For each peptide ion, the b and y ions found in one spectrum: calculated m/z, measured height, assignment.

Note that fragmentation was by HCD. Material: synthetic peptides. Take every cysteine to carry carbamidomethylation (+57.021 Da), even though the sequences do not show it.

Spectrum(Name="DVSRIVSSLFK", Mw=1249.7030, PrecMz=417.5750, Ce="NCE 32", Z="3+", mz_values=[147.113, 215.103, 229.622, 286.164, 291.168, 294.181, 407.265, 458.236, 475.295, 494.297, 518.811, 568.345, 571.320, 581.329, 670.388, 680.398, 757.420, 793.482, 844.452], intensity_values=[41, 12, 4, 1, 1, 45, 7, 31, 2, 11, 100, 4, 18, 31, 2, 6, 1, 2, 2], ann=["y1", "b2", "b4++", "b5++", "y5++", "y2", "y3", "b4", "y8++", "y4", "y9++", "y10++", "b5", "y5", "b6", "y6", "b7", "y7", "b8"])

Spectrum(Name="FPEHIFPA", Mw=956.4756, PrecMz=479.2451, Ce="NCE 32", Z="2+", mz_values=[187.108, 245.128, 256.119, 312.661, 334.176, 374.171, 386.195, 405.711, 511.230, 584.319, 624.314, 713.362, 771.382, 810.414], intensity_values=[100, 3, 1, 2, 5, 1, 1, 1, 16, 1, 34, 1, 17, 2], ann=["y2", "b2", "b4++", "b5++", "y3", "b3", "b6++", "y7++", "b4", "y5", "b5", "y6", "b6", "y7"])

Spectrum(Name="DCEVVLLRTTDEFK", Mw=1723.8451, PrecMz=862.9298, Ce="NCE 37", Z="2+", mz_values=[147.113, 276.065, 294.181, 405.107, 423.224, 504.176, 538.251, 603.244, 639.298, 660.880, 716.343, 725.401, 740.346, 805.416, 896.447, 985.514, 1009.531, 1086.561, 1122.615, 1187.609, 1221.684, 1302.636, 1320.752, 1431.678, 1449.795], intensity_values=[39, 66, 43, 100, 7, 42, 4, 13, 4, 2, 6, 2, 6, 3, 17, 6, 26, 2, 43, 5, 47, 36, 19, 16, 8], ann=["y1", "b2", "y2", "b3", "y3", "b4", "y4", "b5", "y5", "y11++", "b12++", "y12++", "y6", "y13++", "y7", "b8", "y8", "b9", "y9", "b10", "y10", "b11", "y11", "b12", "y12"])

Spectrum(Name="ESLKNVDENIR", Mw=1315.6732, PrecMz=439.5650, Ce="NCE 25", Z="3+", mz_values=[175.119, 201.627, 217.082, 266.148, 288.203, 323.661, 373.196, 402.246, 494.265, 531.289, 550.807, 572.304, 594.323, 646.315, 671.372, 745.384, 786.399, 859.427], intensity_values=[18, 1, 5, 6, 23, 7, 3, 64, 32, 97, 20, 3, 13, 100, 1, 4, 1, 10], ann=["y1", "y3++", "b2", "y4++", "y2", "y5++", "y6++", "y3", "y8++", "y4", "y9++", "b5", "y10++", "y5", "b6", "y6", "b7", "y7"])

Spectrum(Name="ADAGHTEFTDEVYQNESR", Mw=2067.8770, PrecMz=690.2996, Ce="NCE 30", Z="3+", mz_values=[175.119, 187.071, 258.108, 262.151, 317.151, 391.194, 398.683, 415.177, 448.217, 452.189, 465.701, 505.237, 523.215, 553.237, 587.736, 633.295, 637.270, 682.279, 796.358, 829.348, 895.427, 930.395, 1024.469, 1045.422, 1139.496, 1174.465, 1273.533, 1436.596], intensity_values=[7, 5, 1, 16, 3, 9, 14, 1, 2, 7, 2, 42, 9, 7, 9, 53, 1, 13, 100, 15, 17, 8, 6, 18, 4, 32, 13, 1], ann=["y1", "b2", "b3", "y2", "y5++", "y3", "y6++", "b8++", "y7++", "b5", "b9++", "y4", "b10++", "b6", "b11++", "y5", "b12++", "b7", "y6", "b8", "y7", "b9", "y8", "b10", "y9", "b11", "b12", "b13"])

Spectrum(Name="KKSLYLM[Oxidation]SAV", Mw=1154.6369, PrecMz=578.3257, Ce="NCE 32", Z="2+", mz_values=[118.086, 189.123, 257.197, 276.155, 344.229, 367.234, 423.191, 440.752, 457.313, 484.268, 519.786, 536.275, 620.377, 733.461, 880.496, 967.528, 1027.549, 1038.565], intensity_values=[76, 77, 45, 29, 14, 13, 31, 44, 43, 59, 56, 15, 70, 100, 57, 43, 10, 31], ann=["y1", "y2", "b2", "y3", "b3", "b6++", "y4", "b7++", "b4", "b8++", "b9++", "y5", "b5", "b6", "b7", "b8", "y9", "b9"])

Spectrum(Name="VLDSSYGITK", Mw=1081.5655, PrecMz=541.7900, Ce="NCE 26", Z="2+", mz_values=[147.113, 213.160, 248.160, 328.187, 361.245, 378.200, 415.219, 418.266, 435.714, 492.256, 502.251, 581.329, 668.361, 722.336, 755.393, 835.420, 870.420, 936.467, 983.504], intensity_values=[2, 32, 4, 7, 1, 1, 1, 3, 1, 3, 1, 4, 6, 1, 17, 1, 100, 1, 16], ann=["y1", "b2", "y2", "b3", "y3", "y7++", "b4", "y4", "y8++", "y9++", "b5", "y5", "y6", "b7", "y7", "b8", "y8", "b9", "y9"])

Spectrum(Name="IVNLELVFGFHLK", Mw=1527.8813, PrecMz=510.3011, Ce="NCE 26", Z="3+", mz_values=[147.113, 213.160, 260.197, 327.203, 374.711, 397.256, 440.287, 480.787, 545.308, 569.329, 601.346, 601.850, 635.353, 658.872, 682.413, 708.406, 748.414, 847.482, 960.567, 1089.609], intensity_values=[7, 34, 3, 9, 24, 3, 3, 3, 7, 23, 37, 11, 2, 100, 21, 47, 72, 27, 22, 28], ann=["y1", "b2", "y2", "b3", "y6++", "y3", "b4", "y8++", "y9++", "b5", "y5", "y10++", "b11++", "y11++", "b6", "y12++", "y6", "y7", "y8", "y9"])

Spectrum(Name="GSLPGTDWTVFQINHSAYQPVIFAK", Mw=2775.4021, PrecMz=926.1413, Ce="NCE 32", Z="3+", mz_values=[147.113, 218.150, 365.218, 478.302, 630.840, 674.424, 881.967, 915.421, 931.502, 965.545, 982.025, 1014.489, 1036.583, 1075.065, 1123.615, 1132.579, 1183.102, 1211.613, 1260.140, 1374.716, 1487.801], intensity_values=[37, 48, 100, 52, 13, 89, 54, 9, 36, 22, 68, 12, 30, 52, 58, 25, 10, 38, 91, 31, 8], ann=["y1", "y2", "y3", "y4", "y11++", "y6", "y15++", "b9", "y16++", "y8", "y17++", "b10", "y9", "y18++", "y10", "y19++", "y20++", "y21++", "y22++", "y12", "y13"])

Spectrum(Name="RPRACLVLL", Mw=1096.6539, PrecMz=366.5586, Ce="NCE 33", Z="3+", mz_values=[132.102, 245.186, 254.161, 321.169, 377.711, 427.245, 481.299, 483.787, 641.330, 754.414, 853.482], intensity_values=[100, 7, 2, 75, 78, 74, 3, 9, 3, 22, 13], ann=["y1", "y2", "b2", "b5++", "b6++", "b7++", "b4", "b8++", "b5", "b6", "b7"])

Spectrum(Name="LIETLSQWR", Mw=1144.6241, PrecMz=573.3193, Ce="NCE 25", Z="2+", mz_values=[175.119, 227.175, 288.648, 345.190, 356.218, 361.198, 395.714, 457.266, 460.235, 489.257, 516.777, 570.350, 576.289, 657.382, 689.373, 785.440, 790.421, 919.463, 971.520, 1032.547], intensity_values=[3, 43, 1, 1, 9, 8, 1, 8, 4, 7, 3, 3, 37, 1, 15, 1, 33, 100, 1, 4], ann=["y1", "b2", "y4++", "y5++", "b3", "y2", "y6++", "b4", "y7++", "y3", "y8++", "b5", "y4", "b6", "y5", "b7", "y6", "y7", "b8", "y8"])